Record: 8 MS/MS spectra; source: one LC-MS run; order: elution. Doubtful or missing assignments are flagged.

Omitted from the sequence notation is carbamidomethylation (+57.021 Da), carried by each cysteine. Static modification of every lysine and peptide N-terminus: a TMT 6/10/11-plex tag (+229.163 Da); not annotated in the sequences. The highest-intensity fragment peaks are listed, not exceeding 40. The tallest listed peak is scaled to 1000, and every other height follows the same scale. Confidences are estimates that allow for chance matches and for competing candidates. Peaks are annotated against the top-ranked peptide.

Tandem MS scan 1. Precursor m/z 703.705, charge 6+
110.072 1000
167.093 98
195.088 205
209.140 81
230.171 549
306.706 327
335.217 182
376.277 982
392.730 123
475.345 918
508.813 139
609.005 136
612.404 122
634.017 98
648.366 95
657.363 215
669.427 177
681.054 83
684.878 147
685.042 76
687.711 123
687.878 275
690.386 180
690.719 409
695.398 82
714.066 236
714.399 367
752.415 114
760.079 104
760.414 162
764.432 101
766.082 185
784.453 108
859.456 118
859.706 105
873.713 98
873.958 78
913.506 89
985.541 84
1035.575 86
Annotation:
376.277 → y1 +K
475.345 → y2 +V
612.404 → y3 +H
306.706 → y3(2+)
669.427 → y4 +G
335.217 → y4(2+)
508.813 → b6(2+)
985.541 → b16(2+)
657.363 → b16(3+)
690.386 → b17(3+) +V
714.066 → b18(3+) +A
764.432 → b11-NH3(2+)
167.093 → internal-GH-CO
195.088 → internal-GH
784.453 → internal-PSKANG
110.072 → Imm-H
230.171 → tag ion
690.719 → b17(3+)+i
714.399 → b18(3+)+i
ID: TAAKGEATAERPGEAAVASS(+79.97)PSKANGQENGHVK, probability 55%; else TAAKGEATAERPGEAAVAS(+79.97)SPSKANGQENGHVK, probability 20%; else TAAKGEATAERPGEAAVASSPS(+79.97)KANGQENGHVK, probability 15%
Positional isomers that this scan does not fully resolve.
Protein match: Myristoylated alanine-rich C-kinase substrate (Marcks, P26645); Location: 8-40; Measured neutral mass: 4216.186 Da

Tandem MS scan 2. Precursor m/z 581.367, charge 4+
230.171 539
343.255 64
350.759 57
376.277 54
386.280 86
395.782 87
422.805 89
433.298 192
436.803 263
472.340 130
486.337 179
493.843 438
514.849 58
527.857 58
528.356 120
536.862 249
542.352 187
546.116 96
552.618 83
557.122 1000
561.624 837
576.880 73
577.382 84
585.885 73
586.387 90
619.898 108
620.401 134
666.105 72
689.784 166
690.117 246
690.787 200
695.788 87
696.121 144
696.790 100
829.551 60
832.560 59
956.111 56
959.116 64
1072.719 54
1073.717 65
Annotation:
376.277 → y1 +K
433.298 → y2 +G
395.782 → y3(2+) +K
493.843 → y5(2+) +PV
343.255 → b1 +L
350.759 → b2(2+) +K
386.280 → b3(2+) +A
436.803 → b4(2+) +T
486.337 → b5(2+) +V
1072.719 → b6 +T
536.862 → b6(2+)
527.857 → b6-H2O(2+)
576.880 → b7-NH3(2+)
619.898 → b8-H3PO4(2+)
230.171 → tag ion
577.382 → b7-NH3(2+)+i
620.401 → b8-H3PO4(2+)+i
1073.717 → b6+i
ID: LKATVTPS(+79.97)PVKGK, probability 95%
Protein match: Nuclear ubiquitous casein and cyclin-dependent kinase substrate 1 (Nucks1, Q80XU3); Location: 174-186; Measured neutral mass: 2321.439 Da; Stretches of unproven order: P7-S8, P9-V10

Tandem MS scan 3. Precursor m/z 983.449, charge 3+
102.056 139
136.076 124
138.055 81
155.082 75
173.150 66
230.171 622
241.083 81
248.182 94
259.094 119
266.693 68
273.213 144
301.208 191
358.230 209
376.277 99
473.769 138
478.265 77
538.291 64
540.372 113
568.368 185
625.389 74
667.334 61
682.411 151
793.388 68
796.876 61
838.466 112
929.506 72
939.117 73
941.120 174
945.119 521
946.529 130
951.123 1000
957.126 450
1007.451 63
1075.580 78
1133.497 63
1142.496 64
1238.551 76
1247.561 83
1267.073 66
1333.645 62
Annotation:
376.277 → y1 +K
266.693 → y2(2+) +R
946.529 → y8
473.769 → y8(2+)
1075.580 → y9 +E
538.291 → y9(2+)
667.334 → y11(2+) +EE
301.208 → b1 +A
358.230 → b2 +G
568.368 → b4 +PL
625.389 → b5 +G
682.411 → b6 +G
929.506 → y8-NH3
838.466 → b8-H3PO4
273.213 → a1
540.372 → a4
102.056 → Imm-E
136.076 → Imm-Y
230.171 → tag ion
ID: AGPLGGSS(+79.97)YEEEEEEEGGGGGERK, probability 40%; else AGPLGGS(+79.97)SYEEEEEEEGGGGGERK, probability 35%; else AGPLGGSSY(+79.97)EEEEEEEGGGGGERK, probability 15%
Positional isomers that this scan does not fully resolve.
Protein match: Nectin-1 (Nectin1, Q9JKF6); Location: 427-450; Measured neutral mass: 2947.325 Da

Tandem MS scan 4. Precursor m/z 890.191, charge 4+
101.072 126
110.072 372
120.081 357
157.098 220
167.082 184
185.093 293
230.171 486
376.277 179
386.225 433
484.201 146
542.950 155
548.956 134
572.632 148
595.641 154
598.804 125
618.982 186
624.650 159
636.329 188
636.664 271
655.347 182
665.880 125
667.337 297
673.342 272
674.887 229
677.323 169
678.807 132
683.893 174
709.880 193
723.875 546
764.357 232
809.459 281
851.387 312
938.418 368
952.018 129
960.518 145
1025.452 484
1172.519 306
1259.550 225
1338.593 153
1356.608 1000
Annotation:
677.323 → y7
764.357 → y8 +S
851.387 → y9 +S
938.418 → y10 +S
1025.452 → y11 +S
1172.519 → y12 +F
1259.550 → y13 +S
1356.608 → y14 +P
678.807 → y14(2+)
484.201 → b2 +S(+79.97)S
598.804 → b6(2+)
655.347 → b7(2+) +L
723.875 → b8(2+) +H
548.956 → b10(3+) +PT
572.632 → b11(3+) +A
673.342 → b14(3+) +SSQ
1338.593 → y14-H2O
386.225 → b2-H3PO4
674.887 → b8-H3PO4(2+)
809.459 → b11-H3PO4(2+)
960.518 → b14-H3PO4(2+)
157.098 → internal-SP-CO
167.082 → internal-SP-H2O
185.093 → internal-SP
101.072 → Imm-Q
110.072 → Imm-H
120.081 → Imm-F
230.171 → tag ion
ID: S(+79.97)SPKEELHPTASSQLAPSFSSSSSSSSGPR, probability 50%; else SS(+79.97)PKEELHPTASSQLAPSFSSSSSSSSGPR, probability 50%
Positional isomers that this scan does not fully resolve.
Protein match: Signal-induced proliferation-associated 1-like protein 1 (Sipa1l1, Q8C0T5); Location: 1421-1450; Measured neutral mass: 3556.735 Da

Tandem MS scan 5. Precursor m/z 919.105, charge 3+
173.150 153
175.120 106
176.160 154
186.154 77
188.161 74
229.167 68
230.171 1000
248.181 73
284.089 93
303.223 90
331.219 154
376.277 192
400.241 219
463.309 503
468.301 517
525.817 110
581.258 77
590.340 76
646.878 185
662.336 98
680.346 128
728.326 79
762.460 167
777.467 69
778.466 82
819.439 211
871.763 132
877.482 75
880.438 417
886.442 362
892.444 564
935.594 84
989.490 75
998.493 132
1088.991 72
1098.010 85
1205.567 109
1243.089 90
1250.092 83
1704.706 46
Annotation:
376.277 → y1 +K
463.309 → y2 +S
935.594 → y4 +KD
468.301 → y4(2+)
525.817 → y5(2+) +D
590.340 → y6(2+) +E
646.878 → y7(2+) +L
819.439 → y10(2+) +SEE
998.493 → y13(2+) +END
331.219 → b1 +T
989.490 → y13-H2O(2+)
400.241 → b2-H3PO4
662.336 → b4-H3PO4
1098.010 → b15-H3PO4(2+)
303.223 → a1
886.442 → precursor-H3PO4(3+)
230.171 → tag ion
ID: TS(+79.97)FDENDSEELEDKDSK, probability 65%; else TSFDENDS(+79.97)EELEDKDSK, probability 30%
Positional isomers that this scan does not fully resolve.
Protein match: Eukaryotic translation initiation factor 5B (Eif5b, Q05D44); Location: 107-123; Measured neutral mass: 2754.293 Da

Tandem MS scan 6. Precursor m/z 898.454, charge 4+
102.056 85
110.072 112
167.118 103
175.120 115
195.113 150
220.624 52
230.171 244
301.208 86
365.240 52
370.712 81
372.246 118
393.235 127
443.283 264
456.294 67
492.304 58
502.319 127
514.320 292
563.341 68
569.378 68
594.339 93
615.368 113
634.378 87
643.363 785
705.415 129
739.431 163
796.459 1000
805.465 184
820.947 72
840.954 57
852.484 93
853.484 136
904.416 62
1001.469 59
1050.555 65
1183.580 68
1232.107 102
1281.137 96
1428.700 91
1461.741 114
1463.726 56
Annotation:
175.120 → y1 +R
456.294 → y4 +PLA
569.378 → y5 +L
301.208 → b1 +A
372.246 → b2 +A
443.283 → b3 +A
514.320 → b4 +A
643.363 → b5 +E
1050.555 → y10-H3PO4
1461.741 → y14-H3PO4
615.368 → a5
102.056 → Imm-E
230.171 → tag ion
ID: AAAAEPPPPPPPPPREDDPAQDS(+79.97)GPEELPLAR, probability 90%
Protein match: Retinoblastoma-associated protein (Rb1, P13405); Location: 9-40; Measured neutral mass: 3589.787 Da; Stretches of unproven order: P6-E27, P29-A31

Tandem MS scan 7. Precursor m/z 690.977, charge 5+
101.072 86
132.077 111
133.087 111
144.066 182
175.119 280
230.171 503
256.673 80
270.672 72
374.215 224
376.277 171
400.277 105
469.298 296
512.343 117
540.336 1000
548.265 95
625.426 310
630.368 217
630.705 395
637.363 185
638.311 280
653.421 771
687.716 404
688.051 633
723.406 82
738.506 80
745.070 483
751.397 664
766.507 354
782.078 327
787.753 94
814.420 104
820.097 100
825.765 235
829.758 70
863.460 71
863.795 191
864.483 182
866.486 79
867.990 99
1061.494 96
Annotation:
175.119 → y1 +R
374.215 → y3 +AQ
1061.494 → y9
630.368 → y12(3+) +KKI
687.716 → y14(3+) +GD
400.277 → b2 +GI
638.311 → b4 +S(+79.97)A
751.397 → b5 +L
864.483 → b6 +L
469.298 → b3-H3PO4
540.336 → b4-H3PO4
653.421 → b5-H3PO4
766.507 → b6-H3PO4
723.406 → a5
101.072 → Imm-Q
230.171 → tag ion
630.705 → y12(3+)+i
688.051 → y14(3+)+i
ID: GIS(+79.97)ALLLNQGNGDKKITAEQEEAQR, probability 90%
Measured neutral mass: 3449.849 Da; Stretches of unproven order: G1-I2, S3-A4, L7-N11, G12-D13, K14-I16, T17-E22, A23-Q24

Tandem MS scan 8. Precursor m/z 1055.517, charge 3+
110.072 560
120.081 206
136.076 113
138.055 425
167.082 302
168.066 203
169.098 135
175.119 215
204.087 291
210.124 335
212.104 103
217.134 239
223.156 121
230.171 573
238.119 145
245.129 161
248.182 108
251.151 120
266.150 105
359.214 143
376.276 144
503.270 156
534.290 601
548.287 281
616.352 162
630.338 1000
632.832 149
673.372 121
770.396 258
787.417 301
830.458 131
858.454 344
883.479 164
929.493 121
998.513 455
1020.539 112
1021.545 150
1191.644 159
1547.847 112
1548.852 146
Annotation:
175.119 → y1 +R
630.338 → y5
359.214 → b1 +E
503.270 → b3 +SG
616.352 → b4 +L
673.372 → b5 +G
787.417 → b7 +GG
858.454 → b8 +A
929.493 → b9 +A
770.396 → y7-H3PO4
883.479 → y8-H3PO4
1020.539 → y9-H3PO4
1547.847 → y14-H3PO4
998.513 → b10-H3PO4
830.458 → a8
169.098 → internal-PA
212.104 → internal-PN
217.134 → internal-PF-CO
223.156 → internal-LH-CO
245.129 → internal-PF
251.151 → internal-LH
266.150 → internal-PPA
110.072 → Imm-H
120.081 → Imm-F
230.171 → tag ion
1548.852 → y14-H3PO4+i
ID: ESGLGGGAAS(+79.97)PPAASPFLGLHIAS(+79.97)PPNFR, probability 85%; else ESGLGGGAASPPAAS(+79.97)PFLGLHIAS(+79.97)PPNFR, probability 15%
Positional isomers that this scan does not fully resolve.
Protein match: C-Jun-amino-terminal kinase-interacting protein 1 (Mapk8ip1, Q9WVI9); Location: 5-33; Measured neutral mass: 3163.529 Da; Stretches of unproven order: S2-G3, S10-S24, P25-F28

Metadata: The biological source of the sample is Mus musculus. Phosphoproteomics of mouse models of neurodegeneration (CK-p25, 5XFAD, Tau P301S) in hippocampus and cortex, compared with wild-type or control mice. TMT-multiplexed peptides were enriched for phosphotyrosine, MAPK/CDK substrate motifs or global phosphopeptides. Experimental condition: method: TMT labelled, phosphopeptide enrichment, LC-MS/MS. The protease used was trypsin. These are HCD spectra.